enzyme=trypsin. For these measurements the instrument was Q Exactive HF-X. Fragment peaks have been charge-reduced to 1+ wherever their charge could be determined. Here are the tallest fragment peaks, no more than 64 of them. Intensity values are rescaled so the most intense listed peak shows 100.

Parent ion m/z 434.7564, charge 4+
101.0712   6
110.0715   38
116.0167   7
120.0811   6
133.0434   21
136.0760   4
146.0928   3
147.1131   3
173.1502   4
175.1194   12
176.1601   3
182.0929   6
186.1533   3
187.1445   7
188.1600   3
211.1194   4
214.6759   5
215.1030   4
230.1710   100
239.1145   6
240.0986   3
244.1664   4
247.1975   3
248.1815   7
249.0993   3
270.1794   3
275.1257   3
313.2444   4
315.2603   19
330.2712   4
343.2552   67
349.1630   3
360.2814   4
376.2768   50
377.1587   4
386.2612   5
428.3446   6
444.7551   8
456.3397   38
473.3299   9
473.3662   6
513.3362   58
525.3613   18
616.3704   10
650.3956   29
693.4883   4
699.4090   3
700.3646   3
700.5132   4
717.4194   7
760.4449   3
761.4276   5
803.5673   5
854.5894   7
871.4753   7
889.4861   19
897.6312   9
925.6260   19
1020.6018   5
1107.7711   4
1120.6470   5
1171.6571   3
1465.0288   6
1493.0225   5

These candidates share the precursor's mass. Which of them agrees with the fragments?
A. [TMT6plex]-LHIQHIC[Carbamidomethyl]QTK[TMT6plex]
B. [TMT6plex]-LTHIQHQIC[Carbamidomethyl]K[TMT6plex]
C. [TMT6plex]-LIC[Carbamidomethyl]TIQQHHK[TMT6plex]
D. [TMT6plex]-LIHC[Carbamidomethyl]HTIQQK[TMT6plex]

Choice C ([TMT6plex]-LIC[Carbamidomethyl]TIQQHHK[TMT6plex]). Ion types: b and y; matched: 2 for A, 2 for B, 8 for C and 3 for D.

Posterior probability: 0.99
Ion assignments:
imm(Q): 101.0712
imm(H): 110.0715
imm(C(cam)): 133.0434
whole tag: 230.1710
int HH: 275.1257
a_1: 315.2603
b_1: 343.2552
y_1: 376.2768
a_2: 428.3446
b_2: 456.3397
y_2: 513.3362
b_3: 616.3704
y_3: 650.3956
b_4-H2O: 699.4090
b_4: 717.4194
y_4-H2O: 760.4449
y_4-NH3: 761.4276
y_5-NH3: 889.4861
y_7: 1120.6470